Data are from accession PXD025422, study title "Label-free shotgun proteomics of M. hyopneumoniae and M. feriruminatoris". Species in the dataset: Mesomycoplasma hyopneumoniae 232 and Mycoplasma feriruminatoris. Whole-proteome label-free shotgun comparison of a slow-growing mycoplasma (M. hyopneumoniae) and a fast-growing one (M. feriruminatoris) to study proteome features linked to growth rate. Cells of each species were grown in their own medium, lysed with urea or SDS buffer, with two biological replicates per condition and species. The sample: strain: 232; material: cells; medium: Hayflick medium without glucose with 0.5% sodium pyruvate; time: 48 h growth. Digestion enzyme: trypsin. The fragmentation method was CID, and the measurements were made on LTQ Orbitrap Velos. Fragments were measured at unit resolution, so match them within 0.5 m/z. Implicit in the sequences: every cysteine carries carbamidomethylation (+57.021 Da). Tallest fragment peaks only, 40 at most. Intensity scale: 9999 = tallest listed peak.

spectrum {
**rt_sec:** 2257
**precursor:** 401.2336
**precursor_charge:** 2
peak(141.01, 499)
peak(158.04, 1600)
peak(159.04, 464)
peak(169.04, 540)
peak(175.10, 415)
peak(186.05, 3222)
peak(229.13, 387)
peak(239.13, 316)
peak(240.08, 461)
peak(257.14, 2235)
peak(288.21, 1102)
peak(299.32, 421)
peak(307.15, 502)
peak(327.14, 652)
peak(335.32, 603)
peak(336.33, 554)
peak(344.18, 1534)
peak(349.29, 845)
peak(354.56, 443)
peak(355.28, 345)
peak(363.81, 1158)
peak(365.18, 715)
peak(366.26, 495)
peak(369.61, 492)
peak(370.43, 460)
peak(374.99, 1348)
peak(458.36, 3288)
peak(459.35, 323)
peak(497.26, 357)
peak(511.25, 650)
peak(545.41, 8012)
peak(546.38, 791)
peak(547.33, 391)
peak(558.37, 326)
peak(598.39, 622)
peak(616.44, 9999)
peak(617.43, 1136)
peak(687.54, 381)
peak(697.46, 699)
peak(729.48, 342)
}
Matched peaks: 616.44 [y6] | 545.41 [y5] | 458.36 [y4] | 186.05 [b2] | 257.14 [b3] | 158.04 [a2 or y1-NH3] | 344.18 [b4] | 617.43 [y6 isotope] | 288.21 [y2] | 546.38 [y5 isotope] | 327.14 [b4-NH3] | 598.39 [y6-H2O] | 169.04 [b2-NH3] | 240.08 [b3-NH3] | 175.10 [y1] | 229.13 [a3] | 687.54 [y7] | 497.26 [b6-NH3] | 459.35 [y4 isotope] | 239.13 [b3-H2O]
Rank 1: NAASGILR
How sure: 0.99
Also possible: -
Mass error: +2.7 ppm | Share of listed intensity explained: 76% | Bonds covered: 6 of 7 | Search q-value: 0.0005 | Protein match: DNA ligase (ligA, Q601T8) | Organism: Mesomycoplasma hyopneumoniae | Neutral mass: 800.453 Da | Order not fixed by the main ion series: G5-I6